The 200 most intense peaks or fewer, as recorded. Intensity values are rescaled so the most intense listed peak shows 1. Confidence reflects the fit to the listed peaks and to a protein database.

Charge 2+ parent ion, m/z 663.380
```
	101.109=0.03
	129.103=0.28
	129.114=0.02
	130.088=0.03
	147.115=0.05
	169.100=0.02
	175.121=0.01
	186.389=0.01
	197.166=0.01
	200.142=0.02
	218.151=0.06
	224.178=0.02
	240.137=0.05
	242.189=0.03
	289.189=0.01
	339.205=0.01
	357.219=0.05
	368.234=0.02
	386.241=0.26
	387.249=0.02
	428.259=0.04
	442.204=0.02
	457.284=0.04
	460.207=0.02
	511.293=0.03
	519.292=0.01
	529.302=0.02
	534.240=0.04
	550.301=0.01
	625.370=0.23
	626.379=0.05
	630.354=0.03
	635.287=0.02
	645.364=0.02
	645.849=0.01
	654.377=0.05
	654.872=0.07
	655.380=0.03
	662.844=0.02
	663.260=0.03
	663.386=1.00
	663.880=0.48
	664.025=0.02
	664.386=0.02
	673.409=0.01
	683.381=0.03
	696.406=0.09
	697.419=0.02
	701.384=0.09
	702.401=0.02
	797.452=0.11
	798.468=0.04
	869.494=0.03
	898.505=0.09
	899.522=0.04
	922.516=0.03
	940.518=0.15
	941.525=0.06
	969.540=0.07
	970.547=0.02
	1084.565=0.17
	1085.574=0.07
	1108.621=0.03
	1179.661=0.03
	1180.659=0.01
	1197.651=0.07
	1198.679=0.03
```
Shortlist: {"KLDATTAPAAPAAK": "high"}
Formula: C58H100N16O19 | Calculated monoisotopic mass: 1324.7351 Da | Intensity explained: 57% | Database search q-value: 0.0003 | Residues the ladder does not order: P8-A9
Labelled peaks: a1 at 101.109; y1-H2O at 129.103; y1-NH3 at 130.088; y1 at 147.115; int. AP at 169.100; y2-H2O at 200.142; y2 at 218.151; b2-H2O at 224.178; int. APA at 240.137; b2 at 242.189; y3 at 289.189; b3-H2O at 339.205; b3 at 357.219; y4-H2O at 368.234; y4 at 386.241; b4 at 428.259; y5 at 457.284; b5-H2O at 511.293; b11²⁺ at 519.292; b5 at 529.302; y7 at 625.370; y7 M+1 at 626.379; b6 at 630.354; prec-H2O²⁺ at 654.377; prec-NH3²⁺ at 654.872; b7-H2O at 683.381; y8 at 696.406; b7 at 701.384; y9 at 797.452; b9 at 869.494; y10 at 898.505; b10-H2O at 922.516; b10 at 940.518; b10 M+1 at 941.525; y11 at 969.540; y11 M+1 at 970.547; y12 at 1084.565; y12 M+1 at 1085.574; b12 at 1108.621; b13 at 1179.661; b13 M+1 at 1180.659; y13 at 1197.651

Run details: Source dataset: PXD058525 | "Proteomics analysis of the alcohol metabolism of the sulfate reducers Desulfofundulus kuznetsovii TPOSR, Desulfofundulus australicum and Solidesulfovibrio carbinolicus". Digested with trypsin. MS/MS on Orbitrap Exploris 480, fragmentation by HCD.